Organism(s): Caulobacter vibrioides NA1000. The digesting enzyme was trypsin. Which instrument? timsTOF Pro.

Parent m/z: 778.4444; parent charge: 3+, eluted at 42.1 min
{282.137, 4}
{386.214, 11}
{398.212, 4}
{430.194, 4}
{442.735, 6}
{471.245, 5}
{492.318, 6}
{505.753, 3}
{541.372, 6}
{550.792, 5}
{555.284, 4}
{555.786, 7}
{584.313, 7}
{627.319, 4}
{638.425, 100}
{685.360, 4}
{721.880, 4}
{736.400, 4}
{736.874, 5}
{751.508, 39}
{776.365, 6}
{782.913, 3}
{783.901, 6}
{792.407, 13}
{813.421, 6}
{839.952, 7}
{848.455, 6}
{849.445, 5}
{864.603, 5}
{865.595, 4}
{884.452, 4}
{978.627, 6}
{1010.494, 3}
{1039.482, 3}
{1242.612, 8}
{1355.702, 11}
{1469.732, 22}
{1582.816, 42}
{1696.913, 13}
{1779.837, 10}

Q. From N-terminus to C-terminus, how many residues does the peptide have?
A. 22 residues long.

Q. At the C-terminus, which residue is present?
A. Lysine (K)

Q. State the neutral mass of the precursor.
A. Take the m/z, subtract 1.00728, multiply what remains by 3, and you get 2332.311 Da.

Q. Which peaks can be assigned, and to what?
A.
| m/z | ion |
|---|---|
| 541.372 | y5 |
| 638.425 | y6 +P |
| 751.508 | y7 +I |
| 864.603 | y8 +L |
| 978.627 | y9 +N |
| 386.214 | b3 +RQT |
| 584.313 | b5 +PT |
| 685.360 | b6 +T |
| 813.421 | b7 +Q |
| 884.452 | b8 +A |
| 442.735 | b8²⁺ |
| 471.245 | b9²⁺ +G |
| 1242.612 | b12 +SVD |
| 1355.702 | b13 +L |
| 1469.732 | b14 +N |
| 1582.816 | b15 +L |
| 848.455 | b16²⁺ +I |
| 398.212 | b7-H2O²⁺ |
| 1010.494 | b10-H2O |
| 505.753 | b10-H2O²⁺ |
| 555.284 | b11-H2O²⁺ |
| 555.786 | b11-NH3²⁺ |
| 782.913 | b15-H2O²⁺ |
| 839.952 | b16-NH3²⁺ |
| 492.318 | int. PPALI |

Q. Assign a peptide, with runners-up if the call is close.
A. RQTPTTQAGSVDLNLIPPALIK
Assignment confidence: 0.99

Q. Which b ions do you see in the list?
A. b3, b5, b6, b7, b8, b9, b12, b13, b14, b15 and b16.

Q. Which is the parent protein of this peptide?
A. TonB-dependent receptor (CCNA_02910, A0A0H3CBS1), residues 121 to 142.

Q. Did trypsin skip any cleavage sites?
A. 1: after R1.